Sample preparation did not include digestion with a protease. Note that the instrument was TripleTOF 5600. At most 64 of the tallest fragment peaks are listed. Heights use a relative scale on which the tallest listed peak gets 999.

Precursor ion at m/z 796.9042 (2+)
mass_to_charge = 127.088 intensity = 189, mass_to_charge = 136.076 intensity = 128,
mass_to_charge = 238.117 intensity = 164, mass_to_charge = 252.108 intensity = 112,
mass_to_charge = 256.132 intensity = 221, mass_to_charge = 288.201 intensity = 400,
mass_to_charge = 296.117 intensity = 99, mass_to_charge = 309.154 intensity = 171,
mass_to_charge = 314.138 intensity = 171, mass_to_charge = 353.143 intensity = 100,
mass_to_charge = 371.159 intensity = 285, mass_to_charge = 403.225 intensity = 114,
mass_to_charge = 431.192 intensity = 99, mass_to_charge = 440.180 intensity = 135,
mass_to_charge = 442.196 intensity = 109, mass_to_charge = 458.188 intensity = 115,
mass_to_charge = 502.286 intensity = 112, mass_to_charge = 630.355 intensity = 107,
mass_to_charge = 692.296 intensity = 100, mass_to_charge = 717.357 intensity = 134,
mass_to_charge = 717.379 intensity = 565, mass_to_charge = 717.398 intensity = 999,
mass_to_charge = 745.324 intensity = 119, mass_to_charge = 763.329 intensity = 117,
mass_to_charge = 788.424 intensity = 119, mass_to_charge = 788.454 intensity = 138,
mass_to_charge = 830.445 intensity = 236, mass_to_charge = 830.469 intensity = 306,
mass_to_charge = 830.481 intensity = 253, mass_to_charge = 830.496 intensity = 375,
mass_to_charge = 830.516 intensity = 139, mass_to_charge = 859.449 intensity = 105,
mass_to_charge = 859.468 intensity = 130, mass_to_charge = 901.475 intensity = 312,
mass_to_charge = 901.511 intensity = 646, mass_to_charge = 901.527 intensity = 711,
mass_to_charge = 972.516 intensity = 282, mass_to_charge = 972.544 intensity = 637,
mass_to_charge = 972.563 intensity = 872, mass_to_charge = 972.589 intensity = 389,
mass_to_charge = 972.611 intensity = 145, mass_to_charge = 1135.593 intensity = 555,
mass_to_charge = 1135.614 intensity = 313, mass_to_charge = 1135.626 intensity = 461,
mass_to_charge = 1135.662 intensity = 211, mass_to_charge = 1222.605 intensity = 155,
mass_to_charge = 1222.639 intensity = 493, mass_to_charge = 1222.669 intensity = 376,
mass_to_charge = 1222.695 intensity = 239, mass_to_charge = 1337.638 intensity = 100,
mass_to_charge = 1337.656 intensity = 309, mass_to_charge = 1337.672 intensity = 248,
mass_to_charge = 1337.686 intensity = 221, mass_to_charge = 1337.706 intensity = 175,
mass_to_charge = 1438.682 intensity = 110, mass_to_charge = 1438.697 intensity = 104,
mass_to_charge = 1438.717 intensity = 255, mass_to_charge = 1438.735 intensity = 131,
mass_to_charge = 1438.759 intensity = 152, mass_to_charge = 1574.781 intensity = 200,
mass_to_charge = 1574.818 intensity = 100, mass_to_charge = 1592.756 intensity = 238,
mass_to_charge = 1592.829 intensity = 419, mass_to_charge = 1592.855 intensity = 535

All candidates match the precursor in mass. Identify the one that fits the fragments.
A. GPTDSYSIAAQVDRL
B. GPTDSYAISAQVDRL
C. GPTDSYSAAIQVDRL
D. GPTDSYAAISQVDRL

Answer: D (GPTDSYAAISQVDRL). b and y ions matched in the spectrum: 11 for A, 14 for B, 11 for C and 16 for D.

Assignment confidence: 99%
Peak labels: 288.201 (y2) | 403.225 (y3) | 630.355 (y5) | 717.398 (y6) | 830.469 (y7) | 901.511 (y8) | 972.544 (y9) | 1135.614 (y10) | 1222.639 (y11) | 1337.672 (y12) | 1438.717 (y13) | 256.132 (b3) | 371.159 (b4) | 458.188 (b5) | 692.296 (b7) | 763.329 (b8) | 238.117 (b3-H2O) | 353.143 (b4-H2O) | 440.180 (b5-H2O) | 745.324 (b8-H2O) | 127.088 (a2) | 136.076 (immonium Y)